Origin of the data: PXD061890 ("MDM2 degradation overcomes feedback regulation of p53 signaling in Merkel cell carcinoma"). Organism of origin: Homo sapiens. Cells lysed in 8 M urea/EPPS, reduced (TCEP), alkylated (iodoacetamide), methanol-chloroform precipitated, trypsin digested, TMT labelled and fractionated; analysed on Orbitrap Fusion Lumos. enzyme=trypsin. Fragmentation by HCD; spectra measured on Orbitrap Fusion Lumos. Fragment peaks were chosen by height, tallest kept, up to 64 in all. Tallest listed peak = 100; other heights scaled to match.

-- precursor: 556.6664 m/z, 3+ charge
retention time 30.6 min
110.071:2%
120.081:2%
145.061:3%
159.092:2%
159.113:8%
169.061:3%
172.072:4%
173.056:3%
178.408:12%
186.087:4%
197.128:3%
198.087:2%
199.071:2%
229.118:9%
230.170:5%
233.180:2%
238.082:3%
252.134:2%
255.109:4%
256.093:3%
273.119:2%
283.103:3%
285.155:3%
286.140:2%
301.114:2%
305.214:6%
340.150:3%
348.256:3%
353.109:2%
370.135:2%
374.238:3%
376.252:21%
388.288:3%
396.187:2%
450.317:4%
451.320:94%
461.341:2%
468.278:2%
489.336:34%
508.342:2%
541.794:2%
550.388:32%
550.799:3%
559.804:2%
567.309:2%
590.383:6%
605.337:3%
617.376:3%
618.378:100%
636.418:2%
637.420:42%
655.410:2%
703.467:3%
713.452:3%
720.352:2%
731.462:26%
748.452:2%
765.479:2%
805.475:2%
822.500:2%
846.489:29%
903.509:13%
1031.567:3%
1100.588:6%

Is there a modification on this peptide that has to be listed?
Yes, this peptide carries a TMTpro tag on the N-terminus and a TMTpro tag on K10.

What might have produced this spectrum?
1. (tmtpro)-ALELDGQSVK(tmtpro): 99%

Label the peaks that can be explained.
[(451.320, "y1 +K(tmtpro)"), (550.388, "y2 +V"), (637.420, "y3 +S"), (765.479, "y4 +Q"), (822.500, "y5 +G"), (376.252, "b1 +(tmtpro)-A"), (489.336, "b2 +L"), (618.378, "b3 +E"), (731.462, "b4 +L"), (846.489, "b5 +D"), (903.509, "b6 +G"), (1031.567, "b7 +Q"), (748.452, "y4-NH3"), (374.238, "y4-H2O++"), (805.475, "y5-NH3"), (713.452, "b4-H2O"), (1100.588, "b8-H2O"), (348.256, "a1"), (461.341, "a2"), (590.383, "a3"), (703.467, "a4"), (145.061, "internal DG-CO"), (173.056, "internal DG"), (186.087, "internal GQ"), (229.118, "internal LD"), (255.109, "internal GQS-H2O"), (273.119, "internal GQS"), (286.140, "internal LDG"), (301.114, "internal DGQ"), (305.214, "whole tag")]